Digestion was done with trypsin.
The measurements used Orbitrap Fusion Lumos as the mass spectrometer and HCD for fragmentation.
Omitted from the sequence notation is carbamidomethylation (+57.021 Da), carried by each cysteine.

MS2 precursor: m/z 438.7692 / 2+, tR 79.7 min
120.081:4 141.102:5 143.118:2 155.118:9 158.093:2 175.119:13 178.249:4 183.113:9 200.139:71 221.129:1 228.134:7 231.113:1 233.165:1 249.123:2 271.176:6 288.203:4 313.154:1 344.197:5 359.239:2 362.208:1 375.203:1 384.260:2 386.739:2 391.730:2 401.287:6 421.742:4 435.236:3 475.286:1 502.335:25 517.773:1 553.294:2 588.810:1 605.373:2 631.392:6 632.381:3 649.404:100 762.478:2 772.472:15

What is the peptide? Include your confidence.
NIFTILR
Reliability: very high, 99%

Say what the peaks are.
120.08 is imm(F), 158.09 is y1-NH3, 175.12 is y1, 200.14 is a2, 221.13 is int(FT-CO), 228.13 is b2, 231.11 is int(FT-H2O), 249.12 is int(FT), 271.18 is y2-NH3, 288.20 is y2, 344.20 is int(IFT-H2O), 362.21 is int(IFT), 375.20 is b3, 384.26 is y3-NH3, 401.29 is y3, 502.34 is y4, 631.39 is y5-H2O, 632.38 is y5-NH3, 649.40 is y5